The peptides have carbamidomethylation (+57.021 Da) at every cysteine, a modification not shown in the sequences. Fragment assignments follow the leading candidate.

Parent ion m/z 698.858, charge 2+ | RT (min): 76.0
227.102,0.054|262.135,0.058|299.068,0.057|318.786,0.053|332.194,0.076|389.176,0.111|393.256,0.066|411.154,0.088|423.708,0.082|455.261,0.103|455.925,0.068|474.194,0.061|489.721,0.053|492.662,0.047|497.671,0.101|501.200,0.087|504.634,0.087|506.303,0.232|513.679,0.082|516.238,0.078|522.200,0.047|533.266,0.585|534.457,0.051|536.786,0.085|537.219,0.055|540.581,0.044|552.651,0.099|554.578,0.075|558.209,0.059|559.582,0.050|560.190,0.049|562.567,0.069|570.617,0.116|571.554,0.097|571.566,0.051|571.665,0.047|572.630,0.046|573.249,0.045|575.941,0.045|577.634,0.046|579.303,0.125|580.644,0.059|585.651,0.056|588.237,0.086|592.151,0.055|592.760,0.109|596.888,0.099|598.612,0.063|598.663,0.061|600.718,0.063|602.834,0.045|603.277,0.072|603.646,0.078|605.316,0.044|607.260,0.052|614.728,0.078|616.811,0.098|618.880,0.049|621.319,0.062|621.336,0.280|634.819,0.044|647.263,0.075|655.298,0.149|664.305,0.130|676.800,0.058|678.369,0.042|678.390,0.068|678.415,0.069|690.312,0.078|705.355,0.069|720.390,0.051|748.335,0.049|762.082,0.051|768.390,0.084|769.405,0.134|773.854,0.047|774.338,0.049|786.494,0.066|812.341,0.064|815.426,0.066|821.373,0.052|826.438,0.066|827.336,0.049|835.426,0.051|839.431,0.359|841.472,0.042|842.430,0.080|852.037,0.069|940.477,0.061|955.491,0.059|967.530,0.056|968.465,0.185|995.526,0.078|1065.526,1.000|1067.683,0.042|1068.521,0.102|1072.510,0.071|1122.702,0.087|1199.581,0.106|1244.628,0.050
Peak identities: 506.303 y4, 768.390 y6 +FD, 839.431 y7 +A, 968.465 y8 +E, 1065.526 y9 +P, 533.266 y9++, 332.194 b3 +AFL
Matches:
1) AFLPEAFDFIAR | secure, 99%
Elemental formula: C68H97N15O17; Bonds covered: 5 of 11; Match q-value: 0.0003; Observed mass: 1395.701 Da; Residues the ladder does not order: A1-L3, F7-D8, F9-R12

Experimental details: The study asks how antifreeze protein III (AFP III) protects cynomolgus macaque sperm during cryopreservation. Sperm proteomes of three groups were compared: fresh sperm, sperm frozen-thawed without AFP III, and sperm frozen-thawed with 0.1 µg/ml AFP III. Recorded for this sample: organism: Macaca fascicularis; material: sperm. Protease for the digest: trypsin. Data acquired on timsTOF Pro.